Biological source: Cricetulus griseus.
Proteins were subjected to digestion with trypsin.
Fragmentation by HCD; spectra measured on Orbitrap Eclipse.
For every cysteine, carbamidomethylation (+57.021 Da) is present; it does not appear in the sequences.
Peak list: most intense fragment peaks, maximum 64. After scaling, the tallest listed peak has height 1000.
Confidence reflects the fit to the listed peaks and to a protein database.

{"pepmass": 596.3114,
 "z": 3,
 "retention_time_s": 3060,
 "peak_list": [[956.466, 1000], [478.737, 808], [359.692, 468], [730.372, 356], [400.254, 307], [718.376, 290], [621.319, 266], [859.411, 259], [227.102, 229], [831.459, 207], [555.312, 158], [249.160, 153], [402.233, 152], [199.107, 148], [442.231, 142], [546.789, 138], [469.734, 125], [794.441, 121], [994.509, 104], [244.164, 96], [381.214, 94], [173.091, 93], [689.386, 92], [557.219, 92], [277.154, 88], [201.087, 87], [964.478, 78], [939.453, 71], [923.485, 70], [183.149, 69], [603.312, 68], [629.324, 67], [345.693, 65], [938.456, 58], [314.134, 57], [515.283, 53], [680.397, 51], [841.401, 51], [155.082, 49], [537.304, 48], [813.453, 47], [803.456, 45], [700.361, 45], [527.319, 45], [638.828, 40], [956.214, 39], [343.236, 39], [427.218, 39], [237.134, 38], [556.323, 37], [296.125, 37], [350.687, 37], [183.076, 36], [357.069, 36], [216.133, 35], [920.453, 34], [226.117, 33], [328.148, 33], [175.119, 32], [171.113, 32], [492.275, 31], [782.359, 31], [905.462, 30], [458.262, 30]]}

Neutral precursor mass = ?
In daltons, 1785.912, from (m/z − 1.00728) × 3.

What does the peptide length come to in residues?
The peptide is 16 residues long.

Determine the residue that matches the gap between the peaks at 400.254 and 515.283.
Observed difference: 115.029. Matching residue: aspartate (D). Residue mass: 115.027.

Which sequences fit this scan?
YLKSEPIPETNDGPVK - 99%

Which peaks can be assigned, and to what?
343.236 is y3, 400.254 is y4, 515.283 is y5, 629.324 is y6, 730.372 is y7, 859.411 is y8, 956.466 is y9, 478.737 is y9++, 277.154 is b2, 621.319 is b5, 718.376 is b6, 359.692 is b6++, 831.459 is b7, 841.401 is y8-H2O, 938.456 is y9-H2O, 469.734 is y9-H2O++, 603.312 is b5-H2O, 700.361 is b6-H2O, 350.687 is b6-H2O++, 813.453 is b7-H2O, 249.160 is a2, 155.082 is internal GP, 199.107 is internal EP-CO, 216.133 is internal KS, 227.102 is internal EP, 296.125 is internal SEP-H2O, 314.134 is internal SEP, 328.148 is internal PET, 427.218 is internal SEPI, 442.231 is internal KSEP, 458.262 is internal LKSE, 557.219 is internal PETND